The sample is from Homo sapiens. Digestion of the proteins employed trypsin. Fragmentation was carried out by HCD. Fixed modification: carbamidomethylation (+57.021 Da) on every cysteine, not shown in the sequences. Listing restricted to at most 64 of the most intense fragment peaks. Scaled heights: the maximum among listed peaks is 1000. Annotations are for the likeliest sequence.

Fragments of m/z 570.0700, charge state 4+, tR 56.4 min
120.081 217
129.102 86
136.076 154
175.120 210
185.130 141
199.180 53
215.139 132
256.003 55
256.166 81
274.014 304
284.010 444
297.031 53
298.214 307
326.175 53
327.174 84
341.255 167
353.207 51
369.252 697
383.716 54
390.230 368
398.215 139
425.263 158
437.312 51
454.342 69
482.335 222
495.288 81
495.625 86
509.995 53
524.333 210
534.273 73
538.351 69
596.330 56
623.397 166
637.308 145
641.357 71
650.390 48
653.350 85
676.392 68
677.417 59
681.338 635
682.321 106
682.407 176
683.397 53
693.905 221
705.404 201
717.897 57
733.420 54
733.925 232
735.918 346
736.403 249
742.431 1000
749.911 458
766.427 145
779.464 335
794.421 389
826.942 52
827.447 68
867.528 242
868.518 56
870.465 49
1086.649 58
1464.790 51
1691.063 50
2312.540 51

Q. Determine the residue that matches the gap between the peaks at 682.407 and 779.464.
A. The match is proline (P): gap 97.057, residue mass 97.053.

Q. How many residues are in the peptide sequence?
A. Its length is 20 residues.

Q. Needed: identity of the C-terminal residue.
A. Arginine, i.e. R.

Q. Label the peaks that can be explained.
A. 120.081 (imm F); 175.120 (y1); 390.230 (y7^2+); 398.215 (internal PSGR); 425.263 (y3); 495.288 (y14^3+); 495.625 (y14^3+ 13C); 534.273 (b4); 538.351 (y4); 650.390 (y12^2+); 681.338 (b5); 682.407 (y6); 693.905 (y13^2+); 733.420 (y14-18^2+); 733.925 (y14-17^2+); 742.431 (y14^2+); 749.911 (b13^2+); 766.427 (a6); 779.464 (y7); 794.421 (b6); 826.942 (b15^2+); 827.447 (b15^2+ 13C); 870.465 (b16^2+); 1086.649 (y10)

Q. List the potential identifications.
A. FRETFLPSGRPPLPGSLLHR [fairly confident]

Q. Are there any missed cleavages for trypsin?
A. Missed cleavages: 1; C-terminal to R2.

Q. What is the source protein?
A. Glutathione hydrolase 7 (GGT7, Q9UJ14), residues 288 to 307.

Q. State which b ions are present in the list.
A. b4, b5, b6, b13, b15 and b16.

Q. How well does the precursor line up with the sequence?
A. m/z (calc) = 570.0708; error = -1.5 ppm.